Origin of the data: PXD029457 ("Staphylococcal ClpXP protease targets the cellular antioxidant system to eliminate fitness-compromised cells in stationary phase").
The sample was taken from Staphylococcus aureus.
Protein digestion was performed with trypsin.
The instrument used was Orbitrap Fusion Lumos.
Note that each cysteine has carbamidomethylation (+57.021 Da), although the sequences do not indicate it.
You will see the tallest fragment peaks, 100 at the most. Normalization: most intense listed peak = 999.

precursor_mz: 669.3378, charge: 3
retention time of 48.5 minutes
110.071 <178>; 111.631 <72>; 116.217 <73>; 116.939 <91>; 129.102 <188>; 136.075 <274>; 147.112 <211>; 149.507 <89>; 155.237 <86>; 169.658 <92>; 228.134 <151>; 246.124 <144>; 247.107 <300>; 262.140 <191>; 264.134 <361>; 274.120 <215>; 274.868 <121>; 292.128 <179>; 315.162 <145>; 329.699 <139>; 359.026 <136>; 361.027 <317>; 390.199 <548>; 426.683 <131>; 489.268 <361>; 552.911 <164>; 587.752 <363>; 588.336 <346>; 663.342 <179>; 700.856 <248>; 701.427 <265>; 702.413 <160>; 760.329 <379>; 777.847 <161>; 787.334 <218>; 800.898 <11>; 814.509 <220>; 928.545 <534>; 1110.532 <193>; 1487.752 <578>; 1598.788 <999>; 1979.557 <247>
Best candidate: QYVQSGDYHNILVVGADK (near certain)
Formula: C89H136N24O29 | Calculated mass: 2004.9905 Da | Precursor mass error: +0.5 ppm | Intensity explained: 71% | Cleavages seen: 11 of 17 | Protein: Beta-ketoacyl-[acyl-carrier-protein] synthase III (fabH, P68795) | Position in protein: 124-141 | Neutral mass: 2004.992 Da
Ions assigned:
| m/z | ion |
|---|---|
| 110.07 | H immonium |
| 129.10 | y1-H2O |
| 136.08 | Y immonium |
| 147.11 | y1 |
| 228.13 | internal VQ |
| 262.14 | y2 |
| 264.13 | a2 |
| 274.12 | b2-H2O |
| 292.13 | b2 |
| 315.16 | y3-H2O |
| 390.20 | y4 |
| 489.27 | y5 |
| 587.75 | b10-H2O++ |
| 588.34 | y6 |
| 663.34 | p-H2O+++ |
| 700.86 | y13++ |
| 701.43 | y7 |
| 760.33 | b7-H2O |
| 814.51 | y8 |
| 928.55 | y9 |
| 1487.75 | y14 |
| 1598.79 | b14-H2O |